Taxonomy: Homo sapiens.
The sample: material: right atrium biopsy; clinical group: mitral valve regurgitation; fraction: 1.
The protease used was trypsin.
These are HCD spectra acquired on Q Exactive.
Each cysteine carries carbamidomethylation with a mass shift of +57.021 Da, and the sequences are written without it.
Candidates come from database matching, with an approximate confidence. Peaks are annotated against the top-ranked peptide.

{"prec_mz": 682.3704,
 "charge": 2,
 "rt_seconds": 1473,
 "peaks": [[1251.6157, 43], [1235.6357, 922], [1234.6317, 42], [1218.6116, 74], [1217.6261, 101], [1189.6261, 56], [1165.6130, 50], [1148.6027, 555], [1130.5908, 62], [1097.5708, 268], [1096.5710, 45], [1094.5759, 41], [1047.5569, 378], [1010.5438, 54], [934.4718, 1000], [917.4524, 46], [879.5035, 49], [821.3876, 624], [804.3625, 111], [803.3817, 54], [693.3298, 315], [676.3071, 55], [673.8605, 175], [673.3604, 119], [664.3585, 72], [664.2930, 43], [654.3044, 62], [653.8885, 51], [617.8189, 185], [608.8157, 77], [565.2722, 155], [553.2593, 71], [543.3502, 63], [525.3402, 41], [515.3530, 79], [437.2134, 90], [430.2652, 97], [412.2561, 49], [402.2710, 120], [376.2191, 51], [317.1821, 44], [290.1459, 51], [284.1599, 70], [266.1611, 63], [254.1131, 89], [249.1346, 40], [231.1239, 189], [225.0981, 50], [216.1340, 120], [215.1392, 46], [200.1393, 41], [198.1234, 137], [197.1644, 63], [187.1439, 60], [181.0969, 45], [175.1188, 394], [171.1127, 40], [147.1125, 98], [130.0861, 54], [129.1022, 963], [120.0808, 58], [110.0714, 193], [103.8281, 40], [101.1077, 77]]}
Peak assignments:
ion	m/z
a1	101.11
imm(F)	120.08
y1	175.12
internal TI-CO	187.14
b2-H2O	198.12
internal TI	215.14
b2	216.13
y2	290.15
b3	317.18
a4	402.27
b4-H2O	412.26
b4	430.27
y3	437.21
a5	515.35
b5-H2O	525.34
b5	543.35
y4	565.27
precursor-H2O^2	673.36
precursor-NH3^2	673.86
y5-NH3	676.31
y5	693.33
y6-NH3	804.36
y6	821.39
y7-NH3	917.45
y7	934.47
y8	1047.56
y9-H2O	1130.59
y9	1148.60
b10	1189.63
y10-H2O	1217.63
y10-NH3	1218.61
y10	1235.64
Sequence: KSTILQQQFN[Deamidated]R
Confidence: very high
Other contenders: none
Modified residues: deamidation on N10
Chemical formula: C59H98N18O19
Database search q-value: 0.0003
Source protein: Talin-2 (TLN2, Q9Y4G6)
Taxon: Homo sapiens